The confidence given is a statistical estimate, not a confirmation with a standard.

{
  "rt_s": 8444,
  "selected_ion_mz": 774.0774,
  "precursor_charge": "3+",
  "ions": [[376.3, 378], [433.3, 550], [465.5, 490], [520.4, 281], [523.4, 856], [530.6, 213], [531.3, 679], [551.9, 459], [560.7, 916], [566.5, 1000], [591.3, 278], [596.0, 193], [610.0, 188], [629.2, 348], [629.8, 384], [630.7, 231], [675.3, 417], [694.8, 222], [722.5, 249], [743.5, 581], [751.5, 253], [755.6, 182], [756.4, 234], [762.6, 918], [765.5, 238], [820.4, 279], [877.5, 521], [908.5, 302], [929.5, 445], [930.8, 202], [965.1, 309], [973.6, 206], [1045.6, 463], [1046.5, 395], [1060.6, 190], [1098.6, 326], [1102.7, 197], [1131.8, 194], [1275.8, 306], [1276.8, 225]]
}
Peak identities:
ion	m/z
y1 +K(tmt)	376.3
y2 +G	433.3
y3 +S	520.4
y4 +A	591.3
y6 +ND	820.4
y7 +G	877.5
y9 +PA	1045.6
y9++	523.4
y10++ +G	551.9
b3 +(tmt)-GPF	531.3
b5 +LV	743.5
b6 +W	929.5
b7 +M	1060.6
b9++ +AS	610.0
b10 +G	1275.8
b12++ +PA	722.5
b10 13C	1276.8
ID: (tmt)-GPFLVWMASGPAGNDASGK(tmt) (0.99)
Mods: a TMT 6/10/11-plex tag on the N-terminus and a TMT 6/10/11-plex tag on K19
Molecular formula: C99[13C]8H164N24[15N]2O29S
Calculated monoisotopic mass: 2319.2087 Da
Matched intensity: 45%
Cleavages seen: 12 of 18
Source protein: Uncharacterized protein (PAPYR_1397, A0ABQ8UVR7)
Protein positions: 1164-1182
Stretches of unproven order: G1-F3, L4-V5, A8-S9, P11-A12, N14-D15

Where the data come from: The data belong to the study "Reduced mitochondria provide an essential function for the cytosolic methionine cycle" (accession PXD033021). This one is from Paratrimastix pyriformis. Recorded for this sample: material: cells; tmt channels: differential centrifugation subcellular fractions (LOPIT). The digestion used trypsin. The measurements used Orbitrap Fusion as the mass spectrometer and CID for fragmentation. Fragment masses are of low resolution, good to about 0.5 m/z.